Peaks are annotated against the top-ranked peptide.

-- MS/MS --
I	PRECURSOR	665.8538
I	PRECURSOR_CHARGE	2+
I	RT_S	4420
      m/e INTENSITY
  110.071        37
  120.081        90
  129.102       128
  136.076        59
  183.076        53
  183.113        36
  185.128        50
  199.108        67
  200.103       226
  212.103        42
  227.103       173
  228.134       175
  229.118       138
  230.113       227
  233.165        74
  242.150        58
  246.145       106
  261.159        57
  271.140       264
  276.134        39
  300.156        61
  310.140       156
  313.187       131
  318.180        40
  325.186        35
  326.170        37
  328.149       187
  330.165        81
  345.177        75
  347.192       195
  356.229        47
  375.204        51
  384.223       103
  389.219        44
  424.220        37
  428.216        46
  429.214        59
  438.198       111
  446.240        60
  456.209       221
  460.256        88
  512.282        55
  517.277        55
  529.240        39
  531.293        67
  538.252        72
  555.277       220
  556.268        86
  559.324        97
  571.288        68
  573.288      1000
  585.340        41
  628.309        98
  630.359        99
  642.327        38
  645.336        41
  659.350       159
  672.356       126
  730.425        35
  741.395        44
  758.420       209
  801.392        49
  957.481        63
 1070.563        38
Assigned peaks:
120.081 Imm-F
183.076 b2-NH3
185.128 int(AL)
199.108 int(PE-CO)
200.103 b2
212.103 int(TQ-H2O)
227.103 int(PE)
228.134 y2-H2O
229.118 y2-NH3
230.113 int(TQ)
242.150 int(LQ)
246.145 y2
271.140 b3
276.134 int(QF)
310.140 int(PET-H2O)
313.187 int(QAL)
326.170 int(VPE)
328.149 int(PET)
330.165 y3-NH3
347.192 y3
356.229 a4
375.204 int(QFV)
384.223 b4
389.219 int(LQF)
456.209 int(PETQ)
460.256 int(ALQF)
512.282 b5
555.277 y5-H2O
573.288 y5
642.327 b6-NH3
659.350 b6
672.356 y6
730.425 a7
741.395 b7-NH3
758.420 b7
Proposed sequence: AQALQFVPETQV
Confidence: very strong
Elemental formula: C60H95N15O19
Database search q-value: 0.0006
Source protein: Cytochrome b-c1 complex subunit 1, mitochondrial (UQCRC1, P31930)
Taxon: Homo sapiens

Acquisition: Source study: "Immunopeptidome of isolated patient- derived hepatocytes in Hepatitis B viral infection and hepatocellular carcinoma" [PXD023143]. The biological source of the sample is Homo sapiens. Experimental condition: extract: HLA-I bound peptides (immunoprecipitation). Protease treatment was omitted before the peptides were measured. The mass spectrometer used was Orbitrap Fusion Lumos, with HCD as the fragmentation method.